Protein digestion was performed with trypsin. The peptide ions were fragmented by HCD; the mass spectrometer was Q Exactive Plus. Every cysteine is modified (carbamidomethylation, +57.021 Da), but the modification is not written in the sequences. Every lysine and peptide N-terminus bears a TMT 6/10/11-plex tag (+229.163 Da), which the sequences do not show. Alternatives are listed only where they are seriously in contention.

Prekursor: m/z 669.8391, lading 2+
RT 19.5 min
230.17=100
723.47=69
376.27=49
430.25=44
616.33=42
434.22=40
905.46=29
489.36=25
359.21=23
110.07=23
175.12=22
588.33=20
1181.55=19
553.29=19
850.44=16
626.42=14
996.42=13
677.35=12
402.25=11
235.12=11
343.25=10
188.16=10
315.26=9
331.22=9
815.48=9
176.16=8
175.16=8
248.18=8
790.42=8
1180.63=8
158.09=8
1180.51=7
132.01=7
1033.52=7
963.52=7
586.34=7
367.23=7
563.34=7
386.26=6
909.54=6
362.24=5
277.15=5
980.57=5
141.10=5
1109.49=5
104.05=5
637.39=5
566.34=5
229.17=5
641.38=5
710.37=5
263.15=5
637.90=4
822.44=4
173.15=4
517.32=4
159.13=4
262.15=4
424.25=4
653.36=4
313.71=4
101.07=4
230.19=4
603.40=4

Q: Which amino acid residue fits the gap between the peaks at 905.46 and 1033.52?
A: gap=128.06; residue=glutamine (Q); residue mass=128.06

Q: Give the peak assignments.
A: {"175.12": "y1 +R", "434.22": "y3 +QM", "996.42": "y8", "343.25": "b1 +L", "517.32": "b3 +SS", "677.35": "b4 +C", "905.46": "b6 +LD", "1033.52": "b7 +Q", "158.09": "y1-NH3", "315.26": "a1", "101.07": "Q immonium", "104.05": "M immonium", "230.17": "tag ion"}

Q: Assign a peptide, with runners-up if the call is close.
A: LSSCLDQMR (prob. 0.99)
Further peaks fit a co-eluting peptide: EAWPHIK (2+), giving y1 376.27, b2 430.25, y2 489.36, b3 616.33, y3 626.42, y4 723.47, b5 850.44, y5 909.54, b6 963.52